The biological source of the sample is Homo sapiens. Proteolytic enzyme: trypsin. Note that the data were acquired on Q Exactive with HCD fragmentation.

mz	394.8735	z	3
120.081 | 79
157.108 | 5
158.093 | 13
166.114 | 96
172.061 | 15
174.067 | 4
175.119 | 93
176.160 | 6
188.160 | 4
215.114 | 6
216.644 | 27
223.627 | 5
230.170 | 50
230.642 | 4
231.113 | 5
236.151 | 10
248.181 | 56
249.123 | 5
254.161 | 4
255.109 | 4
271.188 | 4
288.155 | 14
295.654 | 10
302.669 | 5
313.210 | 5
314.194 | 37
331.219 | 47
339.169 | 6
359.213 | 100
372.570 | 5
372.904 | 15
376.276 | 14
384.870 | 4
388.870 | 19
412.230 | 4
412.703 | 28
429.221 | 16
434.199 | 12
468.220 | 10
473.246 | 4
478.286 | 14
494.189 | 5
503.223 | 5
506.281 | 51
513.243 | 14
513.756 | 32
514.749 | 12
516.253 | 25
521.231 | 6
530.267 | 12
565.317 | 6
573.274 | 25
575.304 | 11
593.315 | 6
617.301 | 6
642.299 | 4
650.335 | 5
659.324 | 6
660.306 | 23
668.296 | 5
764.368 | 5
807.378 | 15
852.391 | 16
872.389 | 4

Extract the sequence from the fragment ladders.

For the precursor at m/z 394.8735 in charge state 3+, the neutral mass is 1181.599 Da.

b ladder, read from the N-terminal end, beginning with a proton (1.007):
b1 359.213: +358.206 = E with the terminal +229.16
b2 506.281: +147.068 = F
b3 593.315: +87.034 = S
b4 650.335: +57.020 = G
b6 852.391: +202.056 = possibly D + S (order not shown)
The last b ion falls 312.20 short of MH+ minus water, which corresponds to a mass that would fit R + R

That gives [+229.1629]-EFSG<gap 202.056><gap 312.20>; these steps do not settle the rest.

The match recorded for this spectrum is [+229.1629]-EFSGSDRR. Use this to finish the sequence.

202.056: SD, 202.059 by calculation
312.20: RR, 312.202 by calculation
The whole peptide comes to 1181.599 Da, against 1181.599 measured.

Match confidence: very high, 99%
Fragment annotation: b1 359.21, y2++ 166.11, y1 175.12, immonium F 120.08, b2 506.28, whole tag 230.17, y2 331.22, y2-NH3 314.19, y7++ 412.70, y5-NH3 573.27, y4-NH3 516.25, y6-NH3 660.31, precursor-H2O+++ 388.87, b6 852.39, y3-NH3 429.22, y7-NH3 807.38, a2 478.29, y1-NH3 158.09, b3-H2O 575.30, y5++ 295.65, y3-NH3++ 215.11, y6++ 339.17, b3 593.32, a3 565.32, y6-H2O 659.32, y2-H2O 313.21, y3++ 223.63, b4 650.34, y1-H2O 157.11